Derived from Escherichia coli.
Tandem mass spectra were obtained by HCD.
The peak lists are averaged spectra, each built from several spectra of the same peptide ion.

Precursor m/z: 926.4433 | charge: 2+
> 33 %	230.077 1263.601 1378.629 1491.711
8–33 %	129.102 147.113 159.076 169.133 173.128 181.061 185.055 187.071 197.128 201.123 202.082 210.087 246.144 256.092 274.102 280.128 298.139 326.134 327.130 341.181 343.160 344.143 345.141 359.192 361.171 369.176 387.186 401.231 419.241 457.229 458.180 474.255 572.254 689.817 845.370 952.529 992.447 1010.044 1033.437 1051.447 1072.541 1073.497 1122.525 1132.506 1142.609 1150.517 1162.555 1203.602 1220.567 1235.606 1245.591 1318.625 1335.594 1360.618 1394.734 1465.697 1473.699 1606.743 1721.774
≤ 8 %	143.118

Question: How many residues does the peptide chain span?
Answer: A total of 16 residues.

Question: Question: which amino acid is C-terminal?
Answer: It is leucine or isoleucine (L/I).

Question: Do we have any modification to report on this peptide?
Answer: Yes, list deamidation on N14.

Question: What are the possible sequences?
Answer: ESGLFDMRDVLDLN[Deamidated]NL (prob. 0.85) / ESGLFDMRDVLDLNN[Deamidated]L (prob. 0.10)
The peaks do not settle the modification site.

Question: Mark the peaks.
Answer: b12 (1378.63) | N[Deamidated]N internal (230.08) | b11 (1263.60) | b13 (1491.71) | y3 (361.17) | b12-H2O (1360.62) | y3-NH3 (344.14) | b3 (274.10) | y3-H2O (343.16) | b10 (1150.52) | y4 (474.26) | a4 (359.19) | b9 (1051.45) | b4-H2O (369.18) | y12 (1465.70) | b4 (387.19) | y11 (1318.63) | b11-H2O (1245.59) | N[Deamidated]N-CO internal (202.08) | b10-H2O (1132.51) | y3-NH3 13C (345.14) | a11 (1235.61) | y10 (1203.60) | b3-H2O (256.09) | y2 (246.14) | a10 (1122.53) | b12(2+) (689.82) | b13-H2O (1473.70) | DLN[Deamidated]N internal (458.18) | y5-NH3 (572.25) | b9-H2O (1033.44) | b14 (1606.74) | y4-NH3 (457.23)